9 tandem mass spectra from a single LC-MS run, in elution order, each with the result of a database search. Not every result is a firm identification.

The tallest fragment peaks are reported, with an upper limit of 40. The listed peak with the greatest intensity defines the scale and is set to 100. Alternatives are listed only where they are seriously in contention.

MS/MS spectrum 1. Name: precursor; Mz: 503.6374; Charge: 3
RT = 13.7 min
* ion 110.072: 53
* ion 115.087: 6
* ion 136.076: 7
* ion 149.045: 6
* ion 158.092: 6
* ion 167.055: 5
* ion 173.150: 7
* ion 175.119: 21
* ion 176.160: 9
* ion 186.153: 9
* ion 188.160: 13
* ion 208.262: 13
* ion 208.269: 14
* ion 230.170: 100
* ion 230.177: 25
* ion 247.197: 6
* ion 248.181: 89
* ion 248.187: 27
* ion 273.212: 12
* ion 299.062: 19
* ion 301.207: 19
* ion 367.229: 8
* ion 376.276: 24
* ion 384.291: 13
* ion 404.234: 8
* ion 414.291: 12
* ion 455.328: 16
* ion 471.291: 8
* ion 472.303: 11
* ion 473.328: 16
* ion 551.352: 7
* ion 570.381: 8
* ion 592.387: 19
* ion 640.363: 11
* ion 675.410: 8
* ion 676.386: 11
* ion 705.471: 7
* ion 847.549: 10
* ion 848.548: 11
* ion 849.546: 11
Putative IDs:
* (+229.16)-SSPRPGQPPK(+229.16): 65%
* none of these: 35%
Marked peaks: 230.170 -> whole tag, 376.276 -> y1, 404.234 -> b2, 473.328 -> y2, 570.381 -> y3, 640.363 -> b4-NH3

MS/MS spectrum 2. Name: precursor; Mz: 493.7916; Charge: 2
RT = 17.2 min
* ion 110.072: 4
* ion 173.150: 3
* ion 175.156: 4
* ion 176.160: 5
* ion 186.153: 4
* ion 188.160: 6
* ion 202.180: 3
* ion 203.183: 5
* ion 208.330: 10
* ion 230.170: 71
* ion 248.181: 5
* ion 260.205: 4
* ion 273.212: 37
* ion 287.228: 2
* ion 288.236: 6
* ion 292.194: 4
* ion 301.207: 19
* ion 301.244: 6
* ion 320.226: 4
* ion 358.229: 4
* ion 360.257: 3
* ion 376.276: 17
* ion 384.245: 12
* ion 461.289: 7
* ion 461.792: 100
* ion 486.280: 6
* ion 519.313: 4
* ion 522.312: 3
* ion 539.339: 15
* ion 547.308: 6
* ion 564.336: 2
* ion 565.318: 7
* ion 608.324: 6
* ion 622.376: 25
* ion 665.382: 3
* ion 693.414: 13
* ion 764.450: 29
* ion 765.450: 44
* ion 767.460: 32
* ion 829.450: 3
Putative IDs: unassigned

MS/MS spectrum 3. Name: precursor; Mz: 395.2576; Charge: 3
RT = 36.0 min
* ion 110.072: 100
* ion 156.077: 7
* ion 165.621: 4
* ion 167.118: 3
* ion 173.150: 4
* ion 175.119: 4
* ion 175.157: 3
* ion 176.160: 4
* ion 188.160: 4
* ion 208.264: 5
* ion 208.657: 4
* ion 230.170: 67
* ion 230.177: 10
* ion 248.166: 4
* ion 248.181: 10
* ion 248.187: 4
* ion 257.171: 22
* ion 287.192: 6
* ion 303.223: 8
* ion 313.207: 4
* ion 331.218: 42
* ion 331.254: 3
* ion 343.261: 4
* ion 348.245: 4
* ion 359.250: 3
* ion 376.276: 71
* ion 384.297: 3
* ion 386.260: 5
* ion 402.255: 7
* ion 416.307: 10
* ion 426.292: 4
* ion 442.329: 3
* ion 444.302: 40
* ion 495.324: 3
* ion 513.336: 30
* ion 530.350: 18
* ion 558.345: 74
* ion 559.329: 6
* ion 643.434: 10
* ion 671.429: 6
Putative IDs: unidentified

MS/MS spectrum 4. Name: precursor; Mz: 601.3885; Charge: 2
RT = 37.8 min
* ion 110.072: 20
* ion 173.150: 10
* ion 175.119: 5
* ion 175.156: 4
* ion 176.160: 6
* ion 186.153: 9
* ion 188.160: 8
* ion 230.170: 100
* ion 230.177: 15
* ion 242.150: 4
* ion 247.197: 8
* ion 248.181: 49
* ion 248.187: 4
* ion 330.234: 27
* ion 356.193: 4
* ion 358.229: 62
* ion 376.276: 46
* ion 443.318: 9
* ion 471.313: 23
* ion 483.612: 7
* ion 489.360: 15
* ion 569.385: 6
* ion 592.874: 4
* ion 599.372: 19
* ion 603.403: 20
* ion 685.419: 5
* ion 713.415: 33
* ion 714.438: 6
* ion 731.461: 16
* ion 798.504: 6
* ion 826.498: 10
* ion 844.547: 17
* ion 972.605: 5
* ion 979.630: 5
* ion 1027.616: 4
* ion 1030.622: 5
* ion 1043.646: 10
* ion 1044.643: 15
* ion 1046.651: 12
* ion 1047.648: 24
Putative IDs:
* (+229.16)-QAGLNLK(+229.16): 45%
* none of these: 55%
Marked peaks: 230.170 -> whole tag, 242.150 -> int. AGL, 330.234 -> a1, 356.193 -> int. AGLN, 358.229 -> b1, 376.276 -> y1, 489.360 -> y2, 592.874 -> p-NH3++, 599.372 -> b4, 603.403 -> y3, 685.419 -> a5, 713.415 -> b5, 798.504 -> a6, 826.498 -> b6, 844.547 -> y6

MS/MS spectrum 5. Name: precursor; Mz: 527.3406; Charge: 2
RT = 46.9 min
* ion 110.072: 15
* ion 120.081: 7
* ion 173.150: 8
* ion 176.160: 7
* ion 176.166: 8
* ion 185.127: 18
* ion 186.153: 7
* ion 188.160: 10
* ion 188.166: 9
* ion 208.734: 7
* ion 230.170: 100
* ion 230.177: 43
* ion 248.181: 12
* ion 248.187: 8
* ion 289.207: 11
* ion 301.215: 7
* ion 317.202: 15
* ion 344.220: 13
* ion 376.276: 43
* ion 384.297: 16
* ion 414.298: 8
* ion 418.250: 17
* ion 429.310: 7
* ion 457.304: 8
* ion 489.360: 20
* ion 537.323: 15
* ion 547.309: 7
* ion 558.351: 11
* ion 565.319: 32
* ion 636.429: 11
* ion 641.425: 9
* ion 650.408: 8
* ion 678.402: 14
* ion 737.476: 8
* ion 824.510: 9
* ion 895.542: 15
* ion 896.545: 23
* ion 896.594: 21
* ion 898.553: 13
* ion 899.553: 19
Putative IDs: no peptide assigned

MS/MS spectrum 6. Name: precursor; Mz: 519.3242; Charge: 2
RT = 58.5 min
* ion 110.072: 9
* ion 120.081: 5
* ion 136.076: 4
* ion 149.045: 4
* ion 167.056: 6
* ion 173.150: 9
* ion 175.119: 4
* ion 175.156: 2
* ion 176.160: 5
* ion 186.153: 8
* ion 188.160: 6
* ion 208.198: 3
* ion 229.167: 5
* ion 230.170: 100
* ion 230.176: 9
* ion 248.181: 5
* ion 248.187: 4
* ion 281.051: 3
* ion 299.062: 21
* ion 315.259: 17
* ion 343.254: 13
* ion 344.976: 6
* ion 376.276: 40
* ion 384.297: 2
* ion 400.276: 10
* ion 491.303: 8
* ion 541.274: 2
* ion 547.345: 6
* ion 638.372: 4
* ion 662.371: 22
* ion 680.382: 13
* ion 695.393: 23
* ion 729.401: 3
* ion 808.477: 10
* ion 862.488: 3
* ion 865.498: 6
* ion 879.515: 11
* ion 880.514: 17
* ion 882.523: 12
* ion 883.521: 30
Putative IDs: no reliable match

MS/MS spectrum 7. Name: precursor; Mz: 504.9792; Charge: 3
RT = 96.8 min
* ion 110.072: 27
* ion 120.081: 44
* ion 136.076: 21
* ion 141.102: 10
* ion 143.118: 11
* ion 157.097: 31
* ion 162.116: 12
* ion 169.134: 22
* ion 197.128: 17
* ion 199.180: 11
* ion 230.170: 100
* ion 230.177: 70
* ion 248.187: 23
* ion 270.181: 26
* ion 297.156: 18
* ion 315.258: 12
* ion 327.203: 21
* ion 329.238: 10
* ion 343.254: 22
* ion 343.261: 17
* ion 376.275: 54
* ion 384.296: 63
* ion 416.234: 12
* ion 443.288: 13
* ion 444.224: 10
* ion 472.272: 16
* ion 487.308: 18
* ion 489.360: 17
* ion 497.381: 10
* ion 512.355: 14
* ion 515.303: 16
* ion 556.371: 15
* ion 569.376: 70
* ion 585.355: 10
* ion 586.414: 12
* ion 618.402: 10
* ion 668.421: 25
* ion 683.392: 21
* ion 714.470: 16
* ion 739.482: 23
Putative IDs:
* (+229.16)-GEVPAMLPLK(+229.16): 85%
* none of these: 15%
Theoretical neutral mass: 1511.9151 Da | Mass error: +0.4 ppm | Bond coverage: 6 of 9 | Protein match: Transmembrane protein 223 (TMEM223, A0PJW6)
Marked peaks: 230.170 -> whole tag, 376.275 -> y1, 416.234 -> b2, 487.308 -> a3, 489.360 -> y2, 515.303 -> b3, 586.414 -> y3, 683.392 -> b5

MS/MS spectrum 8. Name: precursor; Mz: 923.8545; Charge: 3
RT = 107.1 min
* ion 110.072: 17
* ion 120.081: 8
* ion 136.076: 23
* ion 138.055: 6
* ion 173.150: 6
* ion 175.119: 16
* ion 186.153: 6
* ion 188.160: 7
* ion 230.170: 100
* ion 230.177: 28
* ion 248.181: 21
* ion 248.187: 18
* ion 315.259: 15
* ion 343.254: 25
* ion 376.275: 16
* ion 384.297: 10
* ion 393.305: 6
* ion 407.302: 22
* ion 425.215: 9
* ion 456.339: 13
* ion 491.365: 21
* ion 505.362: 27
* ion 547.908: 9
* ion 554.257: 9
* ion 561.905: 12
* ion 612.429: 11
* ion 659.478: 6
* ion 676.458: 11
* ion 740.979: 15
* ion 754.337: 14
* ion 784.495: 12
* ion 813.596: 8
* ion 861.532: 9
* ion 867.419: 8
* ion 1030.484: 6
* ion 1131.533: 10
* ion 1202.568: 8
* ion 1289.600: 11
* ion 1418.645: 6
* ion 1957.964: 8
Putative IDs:
* (+229.16)-IIK(+229.16)PVLTQESATYIAEEYSR: 99%
Theoretical neutral mass: 2768.5366 Da | Mass error: +1.8 ppm | Bond coverage: 16 of 19 | Protein match: DNA replication licensing factor MCM3 (MCM3, P25205)
Marked peaks: 136.076 -> Y immonium, 175.119 -> y1, 230.170 -> whole tag, 315.259 -> a1, 343.254 -> b1, 407.302 -> b3++, 425.215 -> y3, 456.339 -> b2, 505.362 -> b5++, 554.257 -> y4, 561.905 -> b6++, 612.429 -> b7++, 676.458 -> b8++, 740.979 -> b9++, 754.337 -> y6, 784.495 -> b10++, 813.596 -> b3, 861.532 -> b12-H2O++, 867.419 -> y7, 1030.484 -> y8, 1131.533 -> y9, 1202.568 -> y10, 1289.600 -> y11, 1418.645 -> y12

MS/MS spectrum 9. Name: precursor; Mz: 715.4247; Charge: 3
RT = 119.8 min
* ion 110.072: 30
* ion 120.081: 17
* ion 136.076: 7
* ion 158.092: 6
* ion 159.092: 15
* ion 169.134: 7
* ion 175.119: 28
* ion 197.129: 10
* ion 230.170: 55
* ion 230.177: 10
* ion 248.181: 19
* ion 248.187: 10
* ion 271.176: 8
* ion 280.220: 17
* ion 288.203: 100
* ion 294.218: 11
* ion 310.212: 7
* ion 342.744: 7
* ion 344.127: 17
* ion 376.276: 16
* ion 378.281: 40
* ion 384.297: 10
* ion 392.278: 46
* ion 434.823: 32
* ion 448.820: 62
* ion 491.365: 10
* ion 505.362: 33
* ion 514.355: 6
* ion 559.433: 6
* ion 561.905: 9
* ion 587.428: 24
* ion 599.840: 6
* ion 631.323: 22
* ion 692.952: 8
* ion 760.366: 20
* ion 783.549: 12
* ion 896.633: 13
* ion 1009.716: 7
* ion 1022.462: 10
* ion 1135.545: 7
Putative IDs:
* (+229.16)-K(+229.16)PVIIIFDEPMDIR: 99%
Theoretical neutral mass: 2143.2481 Da | Mass error: +2.0 ppm | Bond coverage: 10 of 13 | Protein match: Sickle tail protein homolog (KIAA1217, Q5T5P2)
Marked peaks: 120.081 -> F immonium, 158.092 -> y1-NH3, 169.134 -> int. PV-CO, 175.119 -> y1, 197.129 -> int. PV, 230.170 -> whole tag, 271.176 -> y2-NH3, 288.203 -> y2, 294.218 -> b1++, 310.212 -> int. PVI, 342.744 -> b2++, 344.127 -> int. PMD, 392.278 -> b3++, 448.820 -> b4++, 505.362 -> b5++, 559.433 -> a1, 561.905 -> b6++, 587.428 -> b1, 631.323 -> y5, 692.952 -> b8++, 760.366 -> y6, 783.549 -> b3, 896.633 -> b4, 1009.716 -> b5, 1022.462 -> y8, 1135.545 -> y9

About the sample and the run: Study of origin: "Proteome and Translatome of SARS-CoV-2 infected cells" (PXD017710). Sample: Homo sapiens. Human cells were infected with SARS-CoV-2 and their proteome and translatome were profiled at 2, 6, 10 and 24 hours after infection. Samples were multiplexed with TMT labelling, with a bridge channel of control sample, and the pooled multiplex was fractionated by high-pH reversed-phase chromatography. Sample conditions: run type: fraction series; material: cells; fraction: 6. The proteins had been digested by trypsin. Spectra were recorded on Q Exactive HF using HCD fragmentation.